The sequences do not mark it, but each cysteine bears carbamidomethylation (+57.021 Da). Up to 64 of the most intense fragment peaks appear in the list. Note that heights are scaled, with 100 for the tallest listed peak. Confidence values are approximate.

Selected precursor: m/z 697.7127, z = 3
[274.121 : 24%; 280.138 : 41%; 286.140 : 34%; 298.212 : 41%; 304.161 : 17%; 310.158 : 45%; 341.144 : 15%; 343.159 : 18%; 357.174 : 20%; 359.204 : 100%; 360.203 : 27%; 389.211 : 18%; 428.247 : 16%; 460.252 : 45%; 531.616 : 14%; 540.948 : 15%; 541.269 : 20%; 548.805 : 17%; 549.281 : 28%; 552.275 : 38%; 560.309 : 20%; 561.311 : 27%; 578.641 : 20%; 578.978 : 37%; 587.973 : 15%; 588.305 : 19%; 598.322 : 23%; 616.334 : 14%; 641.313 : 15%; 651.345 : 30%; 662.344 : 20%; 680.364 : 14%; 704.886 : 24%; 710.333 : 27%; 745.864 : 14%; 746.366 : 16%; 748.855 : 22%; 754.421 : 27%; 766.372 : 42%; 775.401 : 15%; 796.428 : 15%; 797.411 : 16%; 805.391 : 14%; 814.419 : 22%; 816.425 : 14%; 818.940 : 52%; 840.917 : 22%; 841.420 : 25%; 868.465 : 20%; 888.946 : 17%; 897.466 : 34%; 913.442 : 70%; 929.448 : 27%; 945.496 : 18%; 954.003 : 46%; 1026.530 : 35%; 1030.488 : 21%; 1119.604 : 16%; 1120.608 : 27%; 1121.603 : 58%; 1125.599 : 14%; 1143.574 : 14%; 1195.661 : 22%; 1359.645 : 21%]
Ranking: {"ALLLALHSELTDK[Biotin]TPSR": "90%"}
Molecular formula: C92H155N25O28S
Explained intensity: 32%
From protein: C4-type zinc finger domain protein, DksA/TraR family (MXAN_5718, Q1D0G7)
Position in protein: 11-27
Measured neutral mass: 2090.116 Da
Order taken from the database: A1-L2, S8-E9, P15-R17
Peaks accounted for: internal-TPS at 286.140 | b(3) at 298.212 | y(3) at 359.204 | y(4) at 460.252 | y(11)++ at 748.855 | y(12)++ at 805.391 | y(5) at 814.419 | b(13)++ at 816.425 | y(13)++ at 840.917 | y(13)++ isotope at 841.420 | y(14)-NH3++ at 888.946 | y(14)++ at 897.466 | y(6) at 929.448 | y(15)-NH3++ at 945.496 | y(15)++ at 954.003 | y(7) at 1030.488 | y(8) at 1143.574 | y(10) at 1359.645

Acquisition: This sample is of Myxococcus xanthus origin. Sample conditions: material: cells; treatment: biotin 100 µM and cephalexin 35 µg/ml; time: 4 h; medium: 1% CTT liquid medium; extract: streptavidin enrichment of biotinylated proteins, on-bead tryptic digest. The peptides come from proteins digested with trypsin. Instrument: Orbitrap Exploris 480 (fragmentation by HCD).